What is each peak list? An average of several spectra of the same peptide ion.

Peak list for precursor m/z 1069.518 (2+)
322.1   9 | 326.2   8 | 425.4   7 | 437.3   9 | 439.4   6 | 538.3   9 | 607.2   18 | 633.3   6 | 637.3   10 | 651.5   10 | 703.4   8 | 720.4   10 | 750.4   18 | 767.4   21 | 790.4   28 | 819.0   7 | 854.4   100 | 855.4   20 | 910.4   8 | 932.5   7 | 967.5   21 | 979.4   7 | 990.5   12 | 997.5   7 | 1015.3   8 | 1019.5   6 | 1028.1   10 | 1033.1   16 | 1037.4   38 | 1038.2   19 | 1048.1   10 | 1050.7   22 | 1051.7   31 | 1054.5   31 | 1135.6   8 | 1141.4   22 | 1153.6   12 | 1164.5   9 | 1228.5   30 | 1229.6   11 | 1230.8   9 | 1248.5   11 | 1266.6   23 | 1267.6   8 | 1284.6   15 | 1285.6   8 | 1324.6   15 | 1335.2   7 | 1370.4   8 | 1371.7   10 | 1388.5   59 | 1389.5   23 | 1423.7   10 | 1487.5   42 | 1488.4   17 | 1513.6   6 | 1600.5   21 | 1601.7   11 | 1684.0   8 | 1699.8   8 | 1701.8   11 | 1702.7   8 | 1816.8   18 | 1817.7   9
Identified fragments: 322.1 y2; 437.3 y3; 538.3 b5; 607.2 y5; 633.3 b6-H2O; 651.5 b6; 750.4 b7; 767.4 y6; 854.4 y7; 855.4 y7 M+1; 910.4 b8; 967.5 y8; 979.4 b9-H2O; 997.5 b9; 1037.4 y9-NH3; 1054.5 y9; 1141.4 y10; 1153.6 b11-H2O; 1228.5 y11; 1229.6 y11 M+1; 1266.6 b12-H2O; 1284.6 b12; 1285.6 b12 M+1; 1370.4 y12-H2O; 1371.7 b13; 1388.5 y12; 1389.5 y12 M+1; 1487.5 y13; 1488.4 y13 M+1; 1513.6 b14-H2O; 1600.5 y14; 1601.7 y14 M+1; 1699.8 y15; 1701.8 b16; 1702.7 b16 M+1; 1816.8 b17; 1817.7 b17 M+1
Call: LPLDVIVC(cam)SSSISC(cam)GLDM(ox)R
Match probability: 99%
Molecular formula: C88H152N24O31S3 | Calculated monoisotopic mass: 2137.0217 Da | Share of listed intensity explained: 70% | Species: Schizosaccharomyces pombe | Stretches of unproven order: L1-D4, G15-L16, M18-R19

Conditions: The sample derives from Schizosaccharomyces pombe. Method used for fragmentation: CID. Low-resolution MS/MS; allow 0.5 m/z on fragment masses.